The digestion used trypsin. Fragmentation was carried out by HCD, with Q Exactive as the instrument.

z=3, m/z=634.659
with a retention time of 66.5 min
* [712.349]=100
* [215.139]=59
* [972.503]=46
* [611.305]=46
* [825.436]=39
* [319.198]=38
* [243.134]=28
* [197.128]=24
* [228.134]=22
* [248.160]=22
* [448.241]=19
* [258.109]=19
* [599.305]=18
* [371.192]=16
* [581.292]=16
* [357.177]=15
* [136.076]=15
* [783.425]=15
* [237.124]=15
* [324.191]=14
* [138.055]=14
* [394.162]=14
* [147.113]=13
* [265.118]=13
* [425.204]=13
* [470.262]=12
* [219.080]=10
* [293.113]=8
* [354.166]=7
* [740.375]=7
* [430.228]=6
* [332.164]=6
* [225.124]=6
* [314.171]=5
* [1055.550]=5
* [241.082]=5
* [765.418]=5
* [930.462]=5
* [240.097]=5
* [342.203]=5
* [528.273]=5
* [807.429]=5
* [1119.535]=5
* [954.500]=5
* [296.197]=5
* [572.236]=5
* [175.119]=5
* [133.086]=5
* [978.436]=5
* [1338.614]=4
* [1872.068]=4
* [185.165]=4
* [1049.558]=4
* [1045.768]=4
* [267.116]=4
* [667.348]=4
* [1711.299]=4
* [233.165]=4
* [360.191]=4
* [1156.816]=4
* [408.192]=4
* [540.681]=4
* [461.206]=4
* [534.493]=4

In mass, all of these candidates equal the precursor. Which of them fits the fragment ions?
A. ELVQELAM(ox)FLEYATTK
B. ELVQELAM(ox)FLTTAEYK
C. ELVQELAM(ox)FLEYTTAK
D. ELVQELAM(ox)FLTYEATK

D. Series b and y, matched ions: 12 for A, 12 for B, 12 for C and 15 for D.

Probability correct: 99%
Explained peaks: 712.349 y6; 215.139 a2; 972.503 y8; 611.305 y5; 825.436 y7; 319.198 y3; 243.134 b2; 228.134 VQ internal; 248.160 y2; 448.241 y4; 258.109 QE internal; 599.305 b5; 371.192 QEL internal; 581.292 b5-H2O; 357.177 VQE internal; 136.076 Y immonium; 783.425 b7; 237.124 TY-CO internal; 324.191 b3-H2O; 394.162 TYE internal; 147.113 y1; 265.118 TY internal; 470.262 b4; 219.080 AM(ox) internal; 293.113 YE internal; 430.228 y4-H2O; 332.164 LAM(ox) internal; 225.124 b2-H2O; 314.171 ELA internal; 765.418 b7-H2O; 930.462 b8; 240.097 QE-H2O internal; 342.203 b3; 807.429 y7-H2O; 1119.535 y9; 954.500 y8-H2O; 408.192 M(ox)FL internal; 461.206 ELAM(ox) internal